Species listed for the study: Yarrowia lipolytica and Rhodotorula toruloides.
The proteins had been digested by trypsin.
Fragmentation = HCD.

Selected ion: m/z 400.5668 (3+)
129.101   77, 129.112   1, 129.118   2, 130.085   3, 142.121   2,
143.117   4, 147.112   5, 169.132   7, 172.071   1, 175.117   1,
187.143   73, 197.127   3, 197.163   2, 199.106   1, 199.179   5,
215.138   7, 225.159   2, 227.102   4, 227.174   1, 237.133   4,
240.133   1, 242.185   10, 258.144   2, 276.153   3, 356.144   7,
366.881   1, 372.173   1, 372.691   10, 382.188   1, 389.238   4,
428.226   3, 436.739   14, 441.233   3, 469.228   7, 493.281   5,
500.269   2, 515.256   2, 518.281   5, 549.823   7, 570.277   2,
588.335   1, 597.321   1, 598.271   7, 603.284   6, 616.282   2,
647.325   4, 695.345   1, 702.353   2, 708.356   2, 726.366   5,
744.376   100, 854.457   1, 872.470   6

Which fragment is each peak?
129.101,y1-H2O
130.085,y1-NH3
147.112,y1
187.143,a2
197.127,b2-H2O
199.106,internal PE-CO
199.179,internal LL-CO
215.138,b2
227.102,internal PE
227.174,internal LL
242.185,internal LK
258.144,y2-H2O
276.153,y2
356.144,internal PEE
366.881,y9^3
372.173,internal EEL
372.691,y6^2
389.238,y3
428.226,y7-NH3^2
436.739,y7^2
469.228,internal PEEL
493.281,y8^2
500.269,y4-H2O
518.281,y4
549.823,y9^2
598.271,internal PEELE
647.325,y5
726.366,y6-H2O
744.376,y6
854.457,y7-H2O
872.470,y7

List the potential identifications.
{"TLLKPEELEK": "99%"}